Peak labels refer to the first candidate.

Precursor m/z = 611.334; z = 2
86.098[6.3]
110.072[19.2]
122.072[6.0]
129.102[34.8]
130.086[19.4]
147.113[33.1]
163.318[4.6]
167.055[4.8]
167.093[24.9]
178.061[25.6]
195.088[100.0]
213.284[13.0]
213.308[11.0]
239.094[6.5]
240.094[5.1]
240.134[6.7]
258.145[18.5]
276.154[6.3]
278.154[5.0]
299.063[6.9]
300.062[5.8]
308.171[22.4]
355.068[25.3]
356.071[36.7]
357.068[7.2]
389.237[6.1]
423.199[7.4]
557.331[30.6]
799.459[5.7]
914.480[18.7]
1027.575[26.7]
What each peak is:
86.098  Imm-L/I
110.072  Imm-H
129.102  y(1)-H2O
130.086  y(1)-NH3
147.113  y(1)
167.093  a(2)
195.088  b(2)
258.145  y(2)-H2O
276.154  y(2)
308.171  b(3)
389.237  y(3)
423.199  b(4)
557.331  y(5)
799.459  y(7)
914.480  y(8)
1027.575  y(9)
Putative peptide: GHLDKNPALEK (near certain, 99%)
Modifications: none
Chemical formula: C53H88N16O17
Monoisotopic mass: 1220.6513 Da
Explained intensity: 69%
Bond coverage: 7 of 10
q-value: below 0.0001
Protein match: Large ribosomal subunit protein uL10 (DPMN_072991, A0A9D4HD77)
Precursor neutral mass: 1220.653 Da

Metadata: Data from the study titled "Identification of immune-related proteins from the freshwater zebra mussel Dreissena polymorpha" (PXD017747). The sample was prepared from Dreissena polymorpha. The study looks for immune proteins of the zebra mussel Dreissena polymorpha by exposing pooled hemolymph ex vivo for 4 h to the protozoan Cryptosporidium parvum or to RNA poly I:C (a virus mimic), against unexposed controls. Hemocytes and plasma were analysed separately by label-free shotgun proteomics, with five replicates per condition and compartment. The proteins were cleaved with trypsin. Measured on Q Exactive HF.